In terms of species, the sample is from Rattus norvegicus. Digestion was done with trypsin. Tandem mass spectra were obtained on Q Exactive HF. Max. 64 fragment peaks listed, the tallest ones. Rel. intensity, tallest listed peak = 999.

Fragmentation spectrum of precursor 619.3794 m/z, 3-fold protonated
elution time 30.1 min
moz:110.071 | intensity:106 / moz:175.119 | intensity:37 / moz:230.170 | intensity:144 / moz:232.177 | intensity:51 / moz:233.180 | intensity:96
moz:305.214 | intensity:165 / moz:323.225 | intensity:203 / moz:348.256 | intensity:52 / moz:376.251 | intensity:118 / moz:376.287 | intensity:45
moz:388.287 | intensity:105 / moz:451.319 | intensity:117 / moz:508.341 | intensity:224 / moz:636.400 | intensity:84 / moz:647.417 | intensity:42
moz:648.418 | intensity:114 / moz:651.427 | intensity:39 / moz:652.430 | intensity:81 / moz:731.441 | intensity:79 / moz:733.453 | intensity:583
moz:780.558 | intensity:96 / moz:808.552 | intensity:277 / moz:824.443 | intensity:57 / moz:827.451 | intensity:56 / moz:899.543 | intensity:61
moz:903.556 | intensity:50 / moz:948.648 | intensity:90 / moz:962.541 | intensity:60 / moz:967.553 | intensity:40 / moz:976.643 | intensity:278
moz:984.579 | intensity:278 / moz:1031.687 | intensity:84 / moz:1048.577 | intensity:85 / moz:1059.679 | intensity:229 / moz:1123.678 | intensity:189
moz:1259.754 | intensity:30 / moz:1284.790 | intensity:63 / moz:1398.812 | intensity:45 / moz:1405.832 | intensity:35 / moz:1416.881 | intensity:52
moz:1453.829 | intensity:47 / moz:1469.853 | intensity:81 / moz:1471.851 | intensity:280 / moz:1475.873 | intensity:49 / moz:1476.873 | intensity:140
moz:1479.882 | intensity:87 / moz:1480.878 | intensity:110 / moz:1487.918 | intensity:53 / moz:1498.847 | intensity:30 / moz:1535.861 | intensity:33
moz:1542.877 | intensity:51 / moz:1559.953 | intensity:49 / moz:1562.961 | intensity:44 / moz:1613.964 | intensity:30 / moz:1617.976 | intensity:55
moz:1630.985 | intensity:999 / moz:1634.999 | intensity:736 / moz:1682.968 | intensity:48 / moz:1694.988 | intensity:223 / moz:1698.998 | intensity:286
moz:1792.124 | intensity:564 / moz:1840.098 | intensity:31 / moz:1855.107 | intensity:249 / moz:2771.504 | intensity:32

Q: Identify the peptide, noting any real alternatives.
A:
1. (+304.21)-AK(+304.21)PAM(+15.99)PQGK(+304.21) (confidence 0.99)

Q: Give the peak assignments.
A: y4 = 733.45, y7-CH4SO = 984.58, b4 = 976.64, b2 = 808.55, b5-CH4SO = 1059.68, y2 = 508.34, b5 = 1123.68, whole tag = 305.21, b1 = 376.25, y1 = 451.32, y8 = 1480.88, a2 = 780.56, a4 = 948.65, y7 = 1048.58, y3 = 636.40, b7-CH4SO = 1284.79, a1 = 348.26, y8-CH4SO = 1416.88

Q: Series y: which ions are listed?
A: y1, y2, y3, y4, y7 and y8.

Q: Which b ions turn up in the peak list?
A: b1, b2, b4 and b5.